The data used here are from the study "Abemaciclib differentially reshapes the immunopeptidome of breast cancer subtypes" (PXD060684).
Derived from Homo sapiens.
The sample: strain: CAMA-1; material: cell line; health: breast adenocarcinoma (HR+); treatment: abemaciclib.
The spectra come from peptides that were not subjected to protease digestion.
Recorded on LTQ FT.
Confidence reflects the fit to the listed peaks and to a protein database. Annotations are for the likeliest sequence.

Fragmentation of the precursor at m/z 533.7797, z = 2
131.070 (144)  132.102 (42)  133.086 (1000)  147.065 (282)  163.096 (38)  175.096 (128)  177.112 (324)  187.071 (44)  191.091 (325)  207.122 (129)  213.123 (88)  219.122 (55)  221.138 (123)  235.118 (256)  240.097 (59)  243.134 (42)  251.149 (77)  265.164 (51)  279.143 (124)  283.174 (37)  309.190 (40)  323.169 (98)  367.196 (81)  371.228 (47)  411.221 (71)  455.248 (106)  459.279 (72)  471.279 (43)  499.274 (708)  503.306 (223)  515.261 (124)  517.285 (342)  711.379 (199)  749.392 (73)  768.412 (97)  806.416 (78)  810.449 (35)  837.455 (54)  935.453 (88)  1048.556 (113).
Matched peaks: 132.102 = y1+, 187.071 = b2+, 749.392 = b8+, 806.416 = b9+, 935.453 = b10+, 243.134 = y2-H2O+
Peptide call: GEHIIAGAGEL, probability 90%
Mods: none
Molecular formula: C46H75N13O16
Intensity explained: 6%
Bond coverage: 4 of 10
From protein: Elongation factor 2 (EEF2, P13639)
Residues: 542-552
Species: Homo sapiens
Measured neutral mass: 1065.545 Da